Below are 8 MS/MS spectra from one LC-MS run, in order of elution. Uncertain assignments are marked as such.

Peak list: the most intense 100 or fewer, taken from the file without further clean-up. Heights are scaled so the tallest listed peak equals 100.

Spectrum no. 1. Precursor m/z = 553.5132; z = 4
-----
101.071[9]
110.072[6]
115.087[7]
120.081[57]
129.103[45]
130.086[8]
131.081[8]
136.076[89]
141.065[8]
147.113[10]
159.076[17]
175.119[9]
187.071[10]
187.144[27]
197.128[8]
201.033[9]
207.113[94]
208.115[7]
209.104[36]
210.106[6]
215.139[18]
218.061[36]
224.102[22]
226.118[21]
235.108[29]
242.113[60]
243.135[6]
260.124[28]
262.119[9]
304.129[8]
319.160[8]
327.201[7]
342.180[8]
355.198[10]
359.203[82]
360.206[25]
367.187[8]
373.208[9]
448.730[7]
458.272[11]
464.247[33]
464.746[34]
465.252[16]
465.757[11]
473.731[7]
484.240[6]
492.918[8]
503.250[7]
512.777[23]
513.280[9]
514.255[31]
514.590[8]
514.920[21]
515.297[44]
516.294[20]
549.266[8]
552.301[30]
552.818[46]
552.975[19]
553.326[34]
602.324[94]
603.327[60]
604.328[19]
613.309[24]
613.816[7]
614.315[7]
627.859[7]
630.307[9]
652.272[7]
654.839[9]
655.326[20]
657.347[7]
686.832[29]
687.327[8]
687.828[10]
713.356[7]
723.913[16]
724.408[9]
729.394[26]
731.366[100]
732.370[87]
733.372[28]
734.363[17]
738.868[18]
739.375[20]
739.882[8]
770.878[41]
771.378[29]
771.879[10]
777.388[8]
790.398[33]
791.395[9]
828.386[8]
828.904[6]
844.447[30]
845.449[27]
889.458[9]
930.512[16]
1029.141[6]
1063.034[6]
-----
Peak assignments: [(147.11, "y1 +K"), (657.35, "y5"), (464.25, "y7++ +NR"), (512.78, "y8++ +P"), (613.31, "y10++ +SN"), (686.83, "y11++ +M(+15.99)"), (770.88, "y13++ +PA"), (514.26, "y13+++"), (630.31, "y16+++ +SFN"), (235.11, "b2 +AY"), (129.10, "y1-H2O"), (130.09, "y1-NH3"), (304.13, "b3-H2O"), (652.27, "b6-H2O"), (207.11, "a2"), (120.08, "imm. F"), (136.08, "imm. Y"), (208.12, "a2 13C"), (464.75, "y7++ 13C"), (513.28, "y8++ 13C"), (514.59, "y13+++ 13C"), (613.82, "y10++ 13C"), (614.32, "y10++ 13C2"), (771.38, "y13++ 13C"), (771.88, "y13++ 13C2")]
Match: AYSSFNPAM(+15.99)SNPNRPPC(+57.02)RK isolated at M+1
Chance of being right: 98%
Precursor neutral mass: 2210.024 Da (M+1 peak) | Order taken from the database: A1-Y2, S4-N6, P7-A8, S10-N11, N13-R14, P15-R18

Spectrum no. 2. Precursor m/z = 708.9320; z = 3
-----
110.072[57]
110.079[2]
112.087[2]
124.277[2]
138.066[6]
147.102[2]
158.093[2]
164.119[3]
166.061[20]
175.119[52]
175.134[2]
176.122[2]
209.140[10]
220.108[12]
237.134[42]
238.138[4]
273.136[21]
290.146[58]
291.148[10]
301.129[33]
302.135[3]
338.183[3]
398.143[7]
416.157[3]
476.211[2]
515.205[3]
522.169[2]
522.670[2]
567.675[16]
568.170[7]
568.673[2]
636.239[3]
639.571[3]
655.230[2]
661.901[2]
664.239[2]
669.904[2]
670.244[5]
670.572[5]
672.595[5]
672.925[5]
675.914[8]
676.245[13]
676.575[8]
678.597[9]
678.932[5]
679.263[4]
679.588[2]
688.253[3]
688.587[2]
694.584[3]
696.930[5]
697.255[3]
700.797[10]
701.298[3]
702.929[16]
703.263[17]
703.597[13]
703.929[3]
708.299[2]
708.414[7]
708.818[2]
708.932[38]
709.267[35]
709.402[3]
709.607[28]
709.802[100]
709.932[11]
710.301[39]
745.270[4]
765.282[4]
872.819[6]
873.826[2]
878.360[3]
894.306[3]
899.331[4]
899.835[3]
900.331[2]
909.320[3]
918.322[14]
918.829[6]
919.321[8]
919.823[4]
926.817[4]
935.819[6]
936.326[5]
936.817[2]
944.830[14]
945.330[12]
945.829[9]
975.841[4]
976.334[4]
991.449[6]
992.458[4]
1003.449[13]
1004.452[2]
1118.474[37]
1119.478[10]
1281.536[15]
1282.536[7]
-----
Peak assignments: [(175.12, "y1 +R"), (290.15, "y2 +D"), (476.21, "y4 +AD"), (636.24, "y5 +C(+57.02)"), (765.28, "y6 +E"), (878.36, "y7 +L"), (991.45, "y8 +L"), (894.31, "y14++"), (944.83, "y15++ +T"), (675.91, "y16+++ +H"), (237.13, "b2 +VH"), (338.18, "b3 +T"), (567.68, "b9++"), (745.27, "b12++ +LLE"), (918.32, "b15++ +C(+57.02)AD"), (975.84, "b16++ +D"), (158.09, "y1-NH3"), (935.82, "y15-H2O++"), (909.32, "b15-H2O++"), (209.14, "a2"), (702.93, "prec-H2O+++"), (708.93, "prec+++"), (110.07, "imm. H"), (112.09, "imm. R-NH3"), (176.12, "y1 13C"), (238.14, "b2 13C"), (291.15, "y2 13C"), (676.25, "y16+++ 13C"), (676.58, "y16+++ 13C2"), (703.26, "prec-H2O+++ 13C"), (703.60, "prec-H2O+++ 13C2"), (703.93, "prec-H2O+++ 13C3"), (709.27, "prec+++ 13C"), (709.61, "prec+++ 13C2"), (918.83, "b15++ 13C"), (936.33, "y15-H2O++ 13C"), (945.33, "y15++ 13C"), (945.83, "y15++ 13C2"), (976.33, "b16++ 13C"), (992.46, "y8 13C")]
Match: VHTEC(+57.02)C(+57.02)HGDLLEC(+57.02)ADDR and a calcium ion in place of two protons (+37.947 Da), position not fixed by the fragments
Chance of being right: 90%
Precursor neutral mass: 2123.774 Da

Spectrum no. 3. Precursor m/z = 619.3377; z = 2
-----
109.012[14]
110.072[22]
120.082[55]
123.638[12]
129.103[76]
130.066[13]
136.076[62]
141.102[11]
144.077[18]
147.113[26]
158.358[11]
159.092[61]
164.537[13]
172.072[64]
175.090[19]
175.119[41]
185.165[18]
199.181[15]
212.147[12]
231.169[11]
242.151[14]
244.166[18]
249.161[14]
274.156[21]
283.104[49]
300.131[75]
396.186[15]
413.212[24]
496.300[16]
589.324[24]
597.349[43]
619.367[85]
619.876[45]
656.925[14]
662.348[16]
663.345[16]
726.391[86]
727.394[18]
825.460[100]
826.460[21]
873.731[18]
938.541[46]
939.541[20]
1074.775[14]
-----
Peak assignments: [(175.12, "y1 +R"), (496.30, "y4 +HLA"), (597.35, "y5 +T"), (726.39, "y6 +E"), (825.46, "y7 +V"), (938.54, "y8 +L"), (172.07, "b1 +(+43.01)-Q"), (300.13, "b2 +Q"), (413.21, "b3 +L"), (283.10, "b2-NH3"), (396.19, "b3-NH3"), (144.08, "a1"), (242.15, "internal-QL"), (110.07, "imm. H"), (727.39, "y6 13C"), (826.46, "y7 13C"), (939.54, "y8 13C")]
Match: (+43.01)-QQLVETHLAR
Chance of being right: 80%
Precursor neutral mass: 1236.661 Da

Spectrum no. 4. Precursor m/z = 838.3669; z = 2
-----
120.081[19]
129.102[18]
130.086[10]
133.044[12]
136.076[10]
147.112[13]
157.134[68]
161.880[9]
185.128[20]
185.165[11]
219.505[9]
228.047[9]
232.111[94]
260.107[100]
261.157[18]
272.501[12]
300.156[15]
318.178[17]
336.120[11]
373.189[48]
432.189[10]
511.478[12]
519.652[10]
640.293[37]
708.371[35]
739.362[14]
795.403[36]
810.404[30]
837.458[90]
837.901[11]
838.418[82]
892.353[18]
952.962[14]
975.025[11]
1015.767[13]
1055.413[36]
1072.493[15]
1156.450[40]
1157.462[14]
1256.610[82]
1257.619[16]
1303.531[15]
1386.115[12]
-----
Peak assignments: [(147.11, "y1 +K"), (261.16, "y2 +N"), (318.18, "y3 +G"), (892.35, "y9"), (1055.41, "y10 +Y"), (1156.45, "y11 +T"), (1303.53, "y12 +F"), (260.11, "b2 +C(+57.02)V"), (373.19, "b3 +L"), (129.10, "y1-H2O"), (130.09, "y1-NH3"), (133.04, "a1"), (232.11, "a2"), (120.08, "imm. F"), (136.08, "imm. Y"), (1157.46, "y11 13C")]
Match: C(+57.02)VLFTYGGC(+57.02)QGN(+0.98)GNK
Chance of being right: 95%
Mass error: +3.7 ppm | Precursor neutral mass: 1674.719 Da | Order taken from the database: C1-V2, G7-N12

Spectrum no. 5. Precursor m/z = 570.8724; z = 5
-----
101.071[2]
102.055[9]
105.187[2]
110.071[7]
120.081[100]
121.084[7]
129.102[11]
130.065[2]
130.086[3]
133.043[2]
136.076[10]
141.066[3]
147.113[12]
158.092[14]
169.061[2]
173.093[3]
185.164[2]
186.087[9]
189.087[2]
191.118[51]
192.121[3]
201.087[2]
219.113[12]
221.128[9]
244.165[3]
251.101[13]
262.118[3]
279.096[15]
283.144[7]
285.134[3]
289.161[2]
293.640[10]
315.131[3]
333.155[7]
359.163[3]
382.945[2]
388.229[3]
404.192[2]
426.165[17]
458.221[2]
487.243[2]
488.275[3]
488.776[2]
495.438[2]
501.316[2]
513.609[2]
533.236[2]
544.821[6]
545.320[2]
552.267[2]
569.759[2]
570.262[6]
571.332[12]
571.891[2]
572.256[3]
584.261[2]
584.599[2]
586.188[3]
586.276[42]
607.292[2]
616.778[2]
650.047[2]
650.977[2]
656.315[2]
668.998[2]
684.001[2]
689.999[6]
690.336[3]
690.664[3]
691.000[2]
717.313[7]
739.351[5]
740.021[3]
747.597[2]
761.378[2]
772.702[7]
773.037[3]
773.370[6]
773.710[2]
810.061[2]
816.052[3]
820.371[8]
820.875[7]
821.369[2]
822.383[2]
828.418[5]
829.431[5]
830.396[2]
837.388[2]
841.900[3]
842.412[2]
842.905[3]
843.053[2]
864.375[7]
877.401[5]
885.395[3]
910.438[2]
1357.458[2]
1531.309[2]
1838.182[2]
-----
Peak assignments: [(147.11, "y1 +K"), (488.28, "y8++"), (544.82, "y9++ +L"), (841.90, "y14++"), (910.44, "y15++ +H"), (607.29, "y15+++"), (656.32, "y16+++ +F"), (690.00, "y17+++ +T"), (772.70, "y19+++ +TF"), (877.40, "y22+++ +NAE"), (219.11, "b2 +AF"), (333.16, "b3 +N"), (404.19, "b4 +A"), (533.24, "b5 +E"), (129.10, "y1-H2O"), (130.09, "y1-NH3"), (864.38, "b8-H2O"), (191.12, "a2"), (158.09, "internal-NA-CO"), (173.09, "internal-AE-CO"), (186.09, "internal-NA"), (201.09, "internal-AE"), (262.12, "internal-FN"), (285.13, "internal-FH"), (315.13, "internal-NAE"), (101.07, "imm. Q"), (102.06, "imm. E"), (110.07, "imm. H"), (120.08, "imm. F"), (133.04, "imm. C(cam)"), (121.08, "imm. F 13C"), (192.12, "a2 13C"), (488.78, "y8++ 13C"), (545.32, "y9++ 13C"), (690.34, "y17+++ 13C"), (690.66, "y17+++ 13C2"), (691.00, "y17+++ 13C3"), (773.04, "y19+++ 13C"), (773.37, "y19+++ 13C2"), (773.71, "y19+++ 13C3")]
Match: AFNAETFTFHADM(+15.99)C(+57.02)TLSEKEKQVK isolated at M+2
Chance of being right: 99%
Precursor neutral mass: 2849.326 Da (M+2 peak) | Order taken from the database: A1-F2, T6-F7, A11-T15, S17-V23

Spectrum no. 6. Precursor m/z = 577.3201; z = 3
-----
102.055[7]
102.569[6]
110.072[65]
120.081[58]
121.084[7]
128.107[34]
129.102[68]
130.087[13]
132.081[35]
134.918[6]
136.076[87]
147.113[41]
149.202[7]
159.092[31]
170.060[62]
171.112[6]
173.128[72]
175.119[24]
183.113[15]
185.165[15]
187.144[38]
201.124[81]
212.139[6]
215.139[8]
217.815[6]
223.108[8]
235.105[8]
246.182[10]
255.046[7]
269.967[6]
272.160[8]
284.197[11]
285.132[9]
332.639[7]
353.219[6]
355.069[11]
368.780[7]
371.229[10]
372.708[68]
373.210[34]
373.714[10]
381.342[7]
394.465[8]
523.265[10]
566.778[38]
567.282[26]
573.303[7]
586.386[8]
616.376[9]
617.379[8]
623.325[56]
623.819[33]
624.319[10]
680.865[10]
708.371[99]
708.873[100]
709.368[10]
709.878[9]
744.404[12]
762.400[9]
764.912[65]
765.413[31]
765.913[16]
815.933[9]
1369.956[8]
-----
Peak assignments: [(175.12, "y1 +R"), (744.40, "y7"), (372.71, "y7++"), (523.27, "y9++ +WD"), (566.78, "y10++ +S"), (623.33, "y11++ +L"), (708.37, "y13++ +GL"), (764.91, "y14++ +I"), (201.12, "b2 +VT"), (371.23, "b4 +IG"), (183.11, "b2-H2O"), (353.22, "b4-H2O"), (173.13, "a2"), (171.11, "internal-IG"), (187.14, "internal-TI-CO"), (215.14, "internal-TI"), (272.16, "internal-TIG"), (284.20, "internal-IGL"), (102.06, "imm. E"), (159.09, "imm. W"), (373.21, "y7++ 13C"), (373.71, "y7++ 13C2"), (567.28, "y10++ 13C"), (708.87, "y13++ 13C"), (765.41, "y14++ 13C"), (765.91, "y14++ 13C2")]
Match: VTIGLLSWDGRGEGLR isolated at M+1
Chance of being right: 99%
Precursor neutral mass: 1728.938 Da (M+1 peak) | Order taken from the database: V1-T2, W8-D9, G10-L15

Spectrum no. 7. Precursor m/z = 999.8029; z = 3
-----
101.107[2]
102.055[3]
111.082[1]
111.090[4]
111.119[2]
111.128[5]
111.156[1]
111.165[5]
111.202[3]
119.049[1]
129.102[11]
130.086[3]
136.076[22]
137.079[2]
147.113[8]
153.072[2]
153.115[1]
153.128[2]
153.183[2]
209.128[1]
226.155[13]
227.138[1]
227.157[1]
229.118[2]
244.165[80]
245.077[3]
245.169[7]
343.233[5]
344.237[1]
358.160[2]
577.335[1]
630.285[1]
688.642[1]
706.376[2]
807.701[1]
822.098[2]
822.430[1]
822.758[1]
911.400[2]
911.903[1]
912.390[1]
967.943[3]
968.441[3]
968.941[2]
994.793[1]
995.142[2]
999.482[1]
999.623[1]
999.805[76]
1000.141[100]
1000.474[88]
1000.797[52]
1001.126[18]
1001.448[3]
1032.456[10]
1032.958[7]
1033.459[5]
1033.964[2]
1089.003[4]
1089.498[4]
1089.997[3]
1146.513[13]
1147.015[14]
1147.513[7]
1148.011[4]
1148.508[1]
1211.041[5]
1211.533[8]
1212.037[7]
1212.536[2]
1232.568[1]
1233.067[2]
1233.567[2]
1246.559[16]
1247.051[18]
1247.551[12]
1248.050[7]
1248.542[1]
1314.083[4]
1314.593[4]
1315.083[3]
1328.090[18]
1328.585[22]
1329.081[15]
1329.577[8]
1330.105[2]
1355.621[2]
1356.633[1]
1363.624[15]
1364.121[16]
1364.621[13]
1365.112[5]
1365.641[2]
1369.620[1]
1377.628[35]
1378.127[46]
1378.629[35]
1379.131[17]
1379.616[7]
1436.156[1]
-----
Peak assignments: [(147.11, "y1 +K"), (244.17, "y2 +P"), (343.23, "y3 +V"), (577.34, "y5 +AY"), (706.38, "y6 +E"), (630.29, "b10++"), (911.40, "b15++"), (967.94, "b16++ +L"), (1032.46, "b17++ +E"), (1089.00, "b18++ +L"), (1146.51, "b19++ +D"), (1211.04, "b20++ +E"), (1246.56, "b21++ +A"), (1328.09, "b22++ +Y"), (1377.63, "b23++ +V"), (129.10, "y1-H2O"), (130.09, "y1-NH3"), (226.16, "y2-H2O"), (227.14, "y2-NH3"), (999.81, "prec+++"), (229.12, "internal-LD"), (245.08, "internal-DE"), (358.16, "internal-ELD"), (101.11, "imm. K"), (102.06, "imm. E"), (136.08, "imm. Y"), (137.08, "imm. Y 13C"), (227.16, "y2-H2O 13C"), (245.17, "y2 13C"), (344.24, "y3 13C"), (911.90, "b15++ 13C"), (968.44, "b16++ 13C"), (968.94, "b16++ 13C2"), (1000.14, "prec+++ 13C"), (1000.47, "prec+++ 13C2"), (1032.96, "b17++ 13C"), (1033.46, "b17++ 13C2"), (1033.96, "b17++ 13C3"), (1089.50, "b18++ 13C"), (1090.00, "b18++ 13C2"), (1147.02, "b19++ 13C"), (1147.51, "b19++ 13C2"), (1148.01, "b19++ 13C3"), (1211.53, "b20++ 13C"), (1212.04, "b20++ 13C2"), (1212.54, "b20++ 13C3"), (1247.05, "b21++ 13C"), (1247.55, "b21++ 13C2"), (1248.05, "b21++ 13C3"), (1328.59, "b22++ 13C"), (1329.08, "b22++ 13C2"), (1329.58, "b22++ 13C3"), (1378.13, "b23++ 13C"), (1378.63, "b23++ 13C2"), (1379.13, "b23++ 13C3")]
Match: C(+39.99)C(+57.02)TESLVNRRPC(+57.02)FSALELDEAYVPK
Chance of being right: 35%
Precursor neutral mass: 2996.387 Da

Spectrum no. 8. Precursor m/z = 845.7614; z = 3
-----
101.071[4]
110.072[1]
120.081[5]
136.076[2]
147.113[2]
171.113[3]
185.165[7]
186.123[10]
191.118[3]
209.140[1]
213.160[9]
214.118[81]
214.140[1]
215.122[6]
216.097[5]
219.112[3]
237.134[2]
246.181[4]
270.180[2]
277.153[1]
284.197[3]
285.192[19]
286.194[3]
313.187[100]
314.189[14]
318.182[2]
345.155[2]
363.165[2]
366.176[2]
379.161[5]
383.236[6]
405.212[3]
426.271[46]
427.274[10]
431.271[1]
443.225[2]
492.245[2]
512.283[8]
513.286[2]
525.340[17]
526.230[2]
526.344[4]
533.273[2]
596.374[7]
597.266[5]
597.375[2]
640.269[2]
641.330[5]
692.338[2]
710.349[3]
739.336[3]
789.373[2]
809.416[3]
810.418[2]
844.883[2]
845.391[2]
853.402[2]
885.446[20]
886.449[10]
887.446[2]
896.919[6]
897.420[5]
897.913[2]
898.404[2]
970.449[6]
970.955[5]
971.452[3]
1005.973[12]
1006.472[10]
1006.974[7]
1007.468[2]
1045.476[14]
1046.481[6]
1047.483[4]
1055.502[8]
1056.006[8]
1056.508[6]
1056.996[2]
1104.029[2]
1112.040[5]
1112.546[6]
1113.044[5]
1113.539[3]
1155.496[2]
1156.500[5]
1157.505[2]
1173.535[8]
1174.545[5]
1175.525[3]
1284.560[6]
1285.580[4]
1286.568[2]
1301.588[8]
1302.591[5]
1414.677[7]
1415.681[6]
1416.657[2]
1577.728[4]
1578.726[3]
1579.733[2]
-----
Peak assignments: [(147.11, "y1 +K"), (246.18, "y2 +V"), (383.24, "y3 +H"), (512.28, "y4 +E"), (641.33, "y5 +E"), (885.45, "y7 +PF"), (443.23, "y7++"), (1045.48, "y8 +C(+57.02)"), (1173.54, "y9 +Q"), (1301.59, "y10 +Q"), (1414.68, "y11 +L"), (1577.73, "y12 +Y"), (789.37, "y12++"), (853.40, "y13++ +Q"), (896.92, "y14++ +S"), (970.45, "y15++ +F"), (1005.97, "y16++ +A"), (1055.50, "y17++ +V"), (1112.04, "y18++ +L"), (214.12, "b2 +(+43.01)-GL"), (313.19, "b3 +V"), (426.27, "b4 +L"), (525.34, "b5 +V"), (596.37, "b6 +A"), (1156.50, "y9-NH3"), (1284.56, "y10-NH3"), (186.12, "a2"), (285.19, "a3"), (171.11, "internal-VA"), (185.17, "internal-LV-CO"), (191.12, "internal-AF-CO"), (209.14, "internal-HV-CO"), (213.16, "internal-LV"), (216.10, "internal-SQ"), (219.11, "internal-AF"), (237.13, "internal-HV"), (277.15, "internal-YL"), (284.20, "internal-LVA"), (318.18, "internal-VAF"), (345.16, "internal-FSQ-H2O"), (363.17, "internal-FSQ"), (366.18, "internal-EHV"), (379.16, "internal-SQY"), (405.21, "internal-QYL"), (492.25, "internal-SQYL"), (526.23, "internal-FSQY"), (533.27, "internal-QYLQ"), (640.27, "internal-PFEEH"), (739.34, "internal-PFEEHV"), (101.07, "imm. Q"), (110.07, "imm. H"), (120.08, "imm. F"), (136.08, "imm. Y"), (215.12, "b2 13C"), (286.19, "a3 13C"), (314.19, "b3 13C"), (427.27, "b4 13C"), (513.29, "y4 13C"), (526.34, "b5 13C"), (597.38, "b6 13C"), (886.45, "y7 13C"), (887.45, "y7 13C2"), (897.42, "y14++ 13C"), (970.96, "y15++ 13C"), (971.45, "y15++ 13C2"), (1006.47, "y16++ 13C"), (1006.97, "y16++ 13C2"), (1007.47, "y16++ 13C3"), (1046.48, "y8 13C"), (1047.48, "y8 13C2"), (1056.01, "y17++ 13C"), (1056.51, "y17++ 13C2"), (1112.55, "y18++ 13C"), (1113.04, "y18++ 13C2"), (1113.54, "y18++ 13C3"), (1157.51, "y9-NH3 13C"), (1174.55, "y9 13C"), (1302.59, "y10 13C"), (1415.68, "y11 13C"), (1578.73, "y12 13C"), (1579.73, "y12 13C2")]
Match: (+43.01)-GLVLVAFSQYLQQC(+57.02)PFEEHVK
Chance of being right: 90%
Mass error: -0.2 ppm | Precursor neutral mass: 2534.262 Da | Order taken from the database: G1-L2, P15-F16

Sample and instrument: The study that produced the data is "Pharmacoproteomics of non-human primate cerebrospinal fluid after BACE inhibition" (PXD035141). Sample species: Macaca mulatta. Pharmacoproteomics of rhesus macaque cerebrospinal fluid after a single oral dose of the BACE inhibitor MBI-4 or vehicle, to find in vivo BACE1 substrates. CSF was sampled before dosing and at 12 and 24 h after dosing, with three animals per dose level. Protease used: trypsin. Precursors were fragmented using HCD; instrument: Q Exactive.